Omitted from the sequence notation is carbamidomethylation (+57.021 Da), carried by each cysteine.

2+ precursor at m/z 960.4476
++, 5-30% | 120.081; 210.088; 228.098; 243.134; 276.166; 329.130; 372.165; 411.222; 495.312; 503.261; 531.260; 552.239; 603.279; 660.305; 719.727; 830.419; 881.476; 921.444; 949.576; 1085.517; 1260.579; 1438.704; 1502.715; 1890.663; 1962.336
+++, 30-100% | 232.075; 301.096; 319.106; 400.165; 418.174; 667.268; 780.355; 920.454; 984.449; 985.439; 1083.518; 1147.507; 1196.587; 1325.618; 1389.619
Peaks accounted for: y8 984.449, y9 1147.507, b3-H2O 301.096, b4-H2O 400.165, y11 1389.619, b4 418.174, y5 667.268, y6 780.355, y10-CH4SO 1196.587, b3 319.106, b2 232.075, y2 276.166, y10 1260.579, y12 1502.715, b6 660.305, b5 531.260, internal IE 243.134, F immonium 120.081, y4 552.239, a5 503.261
Candidate: ACSVIELYGFLDM[Oxidation]ETR, probability 99%
Modified residues: oxidation on M13
Monoisotopic mass: 1918.8805 Da
Error: +0.1 ppm
Matched intensity: 63%
Cleavages seen: 11 of 15
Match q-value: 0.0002
Organism: Drosophila melanogaster
Measured neutral mass: 1918.881 Da

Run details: The origin of the sample is Drosophila melanogaster. Proteomic analysis of sperm isolated from seminal vesicles of Drosophila melanogaster males to expand the sperm proteome. Sperm came from 7-day-old virgin and mated males, about 300 males pooled per replicate, with two biological replicates per condition planned. Conditions of this sample: strain: w1118; material: sperm from seminal vesicles; time: 7 days old; medium: cornmeal medium. Digested with trypsin. Which instrument? Q Exactive.